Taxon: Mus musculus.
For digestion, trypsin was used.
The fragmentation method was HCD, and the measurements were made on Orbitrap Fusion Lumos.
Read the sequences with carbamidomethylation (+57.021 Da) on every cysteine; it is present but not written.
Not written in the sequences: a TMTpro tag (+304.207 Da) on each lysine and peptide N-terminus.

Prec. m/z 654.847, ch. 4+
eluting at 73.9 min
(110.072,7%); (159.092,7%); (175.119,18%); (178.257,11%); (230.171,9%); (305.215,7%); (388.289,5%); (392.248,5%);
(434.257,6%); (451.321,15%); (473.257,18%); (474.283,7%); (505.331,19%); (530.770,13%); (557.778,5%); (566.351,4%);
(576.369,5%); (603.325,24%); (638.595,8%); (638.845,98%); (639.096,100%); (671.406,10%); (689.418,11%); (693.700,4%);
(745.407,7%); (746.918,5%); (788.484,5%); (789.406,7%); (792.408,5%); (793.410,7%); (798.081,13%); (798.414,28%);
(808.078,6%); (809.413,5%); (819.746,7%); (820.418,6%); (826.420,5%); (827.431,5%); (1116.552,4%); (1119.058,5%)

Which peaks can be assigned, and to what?
639.096	prec-CH4SO++++ iso1
638.845	prec-CH4SO++++
603.325	y4
473.257	y6++
175.119	y1
530.770	y7++
745.407	b4-CH4SO
474.283	y3
159.092	imm(W)
789.406	y5
305.215	whole tag
434.257	b1
827.431	b8-H2O++

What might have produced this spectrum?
{"EM[+15.9949]IDKWEDRWEWLR": 0.98}

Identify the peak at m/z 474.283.
It is y3 at m/z 474.283: the last 3 residues (WLR), charge 1+.

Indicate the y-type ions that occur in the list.
y1, y3, y4, y5, y6 and y7.